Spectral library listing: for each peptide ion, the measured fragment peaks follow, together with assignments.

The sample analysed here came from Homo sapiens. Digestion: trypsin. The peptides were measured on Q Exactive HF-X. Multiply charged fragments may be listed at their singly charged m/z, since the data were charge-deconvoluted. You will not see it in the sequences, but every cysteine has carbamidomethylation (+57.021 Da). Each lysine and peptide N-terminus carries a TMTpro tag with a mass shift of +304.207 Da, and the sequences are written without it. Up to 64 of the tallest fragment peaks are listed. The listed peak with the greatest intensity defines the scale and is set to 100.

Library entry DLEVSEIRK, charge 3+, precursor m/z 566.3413
175.119; 5
209.368; 5
230.170; 13
233.180; 8
243.134; 5
253.166; 6
288.203; 12
305.214; 19 [intact tag]
388.288; 10
420.242; 27 [b(1)+]
451.320; 19 [y(1)+]
533.326; 16 [b(2)+]
559.368; 19
563.383; 5
564.384; 12
590.396; 15 [y(2)-NH3+]
603.347; 5
623.852; 4 [b(8)++]
634.374; 5 [a(3)+]
662.369; 45 [b(3)+]
703.479; 5 [y(3)-NH3+]
720.505; 31 [y(3)+]
761.438; 12 [b(4)+]
830.459; 5 [b(5)-H2O+]
845.473; 15
848.470; 7 [b(5)+]
874.510; 10
919.554; 8 [y(5)-NH3+]
936.581; 7 [y(5)+]
949.519; 4 [a(6)+]
959.503; 6 [b(6)-H2O+]
977.513; 17 [b(6)+]
1035.650; 19 [y(6)+]
1085.554; 9
1090.577; 6
1099.615; 5
1103.566; 18
1108.585; 33
1116.637; 28
1121.654; 31
1164.698; 7 [y(7)+]
1264.708; 33
1277.775; 26 [y(8)+]
1303.699; 10
1311.725; 11
1357.711; 31
1365.739; 29
1369.747; 15
1372.745; 15
1374.739; 38
1375.735; 71
1380.757; 13
1382.761; 45
1384.767; 25
1386.776; 45
1388.774; 23
1402.732; 11
1414.768; 11
1467.845; 5
1518.848; 16
1522.862; 19
1535.874; 75
1539.885; 100
1697.011; 35 [precursor+]
Probability correct: 99%

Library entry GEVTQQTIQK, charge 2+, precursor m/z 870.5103
175.119; 16
210.554; 11
230.170; 50
232.177; 14
233.180; 17
305.214; 35 [intact tag]
323.225; 11
362.236; 12 [b(1)+]
388.288; 12
392.247; 10
451.321; 74 [y(1)+]
463.284; 11 [a(2)+]
491.279; 37 [b(2)+]
501.315; 17
562.353; 30 [a(3)+]
579.380; 44 [y(2)+]
590.348; 41 [b(3)+]
634.376; 6
640.363; 10
691.397; 21 [b(4)+]
692.463; 23 [y(3)+]
693.423; 9
754.421; 7
763.392; 8
791.459; 6 [a(5)+]
793.512; 26 [y(4)+]
801.445; 8 [b(5)-H2O+]
814.500; 8
819.455; 28 [b(5)+]
822.429; 8
836.483; 9
867.502; 8
904.544; 7 [y(5)-NH3+]
919.518; 8 [a(6)+]
921.568; 12 [y(5)+]
935.512; 10
947.513; 36 [b(6)+]
977.503; 8
1020.563; 7 [a(7)+]
1030.551; 19 [b(7)-H2O+]
1032.604; 6 [y(6)-NH3+]
1048.558; 33 [b(7)+]
1049.632; 6 [y(6)+]
1133.652; 6 [y(7)-NH3+]
1143.634; 17 [b(8)-H2O+]
1150.678; 18 [y(7)+]
1161.644; 24 [b(8)+]
1178.665; 7
1249.746; 9 [y(8)+]
1289.700; 22 [b(9)+]
1370.723; 9
1435.807; 6
1561.866; 25
1565.871; 9
1567.892; 8
1578.884; 70
1580.754; 26
1582.894; 63
1583.751; 8
1584.771; 15
1585.915; 20
1721.999; 12
1739.901; 51
1740.019; 100 [precursor+]
Probability correct: 99%

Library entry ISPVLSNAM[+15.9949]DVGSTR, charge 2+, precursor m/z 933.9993
158.092; 3 [y(1)-NH3+]
175.119; 16 [y(1)+]
230.170; 12
232.177; 3
233.180; 4
259.140; 8 [y(2)-NH3+]
276.167; 4 [y(2)+]
284.161; 3 [SPV internal]
305.214; 25 [intact tag]
346.173; 3 [y(3)-NH3+]
371.167; 3
390.304; 38 [a(1)+]
403.195; 4 [y(4)-NH3+]
418.299; 69 [b(1)+]
420.221; 9 [y(4)+]
451.320; 3
477.336; 3 [a(2)+]
488.246; 9
503.269; 3
505.331; 32 [b(2)+]
519.289; 77 [y(5)+]
548.344; 4
588.310; 6
634.316; 8 [y(6)+]
673.458; 7 [a(4)+]
701.453; 17 [b(4)+]
717.351; 3 [y(7)-CH4SO+]
734.428; 4
788.389; 4 [y(8)-CH4SO+]
814.537; 14 [b(5)+]
835.477; 5
863.471; 12
893.498; 4
989.466; 5 [y(10)-CH4SO+]
990.467; 7
1015.610; 4 [b(7)+]
1053.460; 3 [y(10)+]
1086.649; 7 [b(8)+]
1102.550; 11 [y(11)-CH4SO+]
1201.615; 4 [y(12)-CH4SO+]
1284.712; 5 [b(10)-CH4SO+]
1299.673; 36
1363.669; 5
1367.693; 4
1386.705; 45
1450.701; 6
1499.791; 6
1571.825; 7
1574.833; 6
1598.832; 3
1611.845; 3
1623.846; 3
1625.836; 9
1629.852; 11
1642.860; 77
1647.875; 76
1675.857; 6 [b(14)-NH3+]
1691.838; 4
1706.856; 9
1711.872; 13
1731.971; 4
1803.997; 100
1852.970; 4
1867.999; 23
Probability correct: 99%

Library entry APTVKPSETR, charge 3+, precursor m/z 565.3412
112.087; 4 [imm R-NH3]
115.087; 4
116.071; 4
158.093; 7 [y(1)-NH3+]
175.119; 36 [y(1)+]
181.097; 6
185.092; 4
199.108; 6
230.170; 13
232.140; 5
232.177; 5
233.180; 7
259.140; 9 [y(2)-NH3+]
276.167; 80 [y(2)+]
280.166; 5
296.124; 5 [PSE-H2O internal]
300.448; 6
305.214; 26 [intact tag]
314.134; 4 [PSE internal]
348.257; 25 [a(1)+]
376.252; 61 [b(1)+]
388.288; 15
461.305; 4
529.261; 4
556.342; 4 [b(3)-H2O+]
569.340; 7
572.267; 13 [y(5)-NH3+]
574.353; 17 [b(3)+]
589.294; 41 [y(5)+]
673.421; 8 [b(4)+]
690.448; 6
702.484; 4
730.479; 15 [PTVK internal]
945.587; 4
948.598; 4
950.607; 5
1021.598; 11 [y(6)+]
1043.605; 5
1105.724; 19 [b(5)+]
1140.603; 7
1146.623; 6
1157.628; 35
1162.645; 45
1221.716; 5 [y(8)+]
1233.677; 7
1290.702; 5
1301.716; 4
1308.723; 9
1318.767; 100 [y(9)+]
1361.733; 18
1366.749; 15
1369.746; 14
1371.738; 32
1372.736; 48
1375.741; 14
1376.753; 19
1379.759; 21
1380.763; 38
1383.777; 27
1384.773; 35
1411.767; 11
1532.874; 35
1537.888; 56
1694.011; 29 [precursor+]
Probability correct: 99%

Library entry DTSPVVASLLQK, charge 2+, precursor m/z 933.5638
110.072; 10
136.076; 8
169.134; 7 [PV-CO internal]
173.150; 7
175.119; 11
197.129; 7 [PV internal]
230.171; 50
232.177; 14
233.180; 22
280.096; 6
288.203; 6
296.198; 7 [PVV internal]
300.449; 13
305.214; 45 [intact tag]
323.225; 16
348.257; 7
388.288; 16
390.304; 6
404.284; 8
418.299; 9
419.259; 8
420.242; 75 [b(1)+]
451.321; 100 [y(1)+]
521.290; 34 [b(2)+]
562.351; 19 [y(2)-NH3+]
564.296; 7
579.380; 56 [y(2)+]
580.329; 20 [a(3)+]
590.311; 21 [b(3)-H2O+]
608.322; 78 [b(3)+]
633.391; 6
680.434; 7
687.367; 10 [b(4)-H2O+]
692.464; 49 [y(3)+]
705.373; 7 [b(4)+]
748.454; 7
763.381; 6
776.449; 31 [a(5)+]
779.412; 6
793.514; 6
804.444; 80 [b(5)+]
805.548; 21 [y(4)+]
845.543; 12
875.517; 15 [a(6)+]
892.579; 40 [y(5)+]
903.511; 29 [b(6)+]
904.513; 38
963.618; 17 [y(6)+]
964.620; 26
974.548; 47 [b(7)+]
1043.572; 21 [b(8)-H2O+]
1061.580; 38 [b(8)+]
1062.687; 23 [y(7)+]
1075.595; 6
1156.652; 27 [b(9)-H2O+]
1174.665; 21 [b(9)+]
1259.815; 19
1287.749; 24 [b(10)+]
1416.809; 8
1447.894; 7
1705.987; 28
1707.973; 10
1709.995; 61
1849.116; 8
Probability correct: 99%

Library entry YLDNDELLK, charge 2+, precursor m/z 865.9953
110.072; 5
169.134; 3
175.119; 8
197.129; 4
230.171; 20
232.177; 4
233.180; 6
305.214; 18 [intact tag]
310.140; 3
323.225; 15
388.288; 6
406.263; 8
414.279; 4
418.299; 3
434.258; 38
438.199; 4
440.284; 3 [a(1)+]
442.274; 9
451.321; 100 [y(1)+]
461.305; 6
468.279; 10 [b(1)+]
508.342; 5
509.236; 4
519.348; 5
526.263; 3
547.342; 26
560.374; 12
561.300; 6
564.405; 48 [y(2)+]
570.332; 3
581.363; 4 [b(2)+]
637.294; 6
653.371; 6
676.326; 3
734.512; 3
767.428; 7
772.364; 3
791.533; 11
800.358; 5
810.434; 7 [b(4)+]
843.401; 8
856.475; 8
870.383; 3
904.619; 3
965.471; 4
975.587; 4
975.655; 3
983.468; 3
1055.570; 3
1074.659; 6
1183.633; 4
1187.743; 9
1270.783; 3
1288.791; 13
1346.693; 9
1359.829; 12
1389.735; 3
1415.713; 6
1472.911; 6
1529.934; 5
1570.743; 4
1586.955; 9
2103.304; 13
2107.312; 12
Probability correct: 99%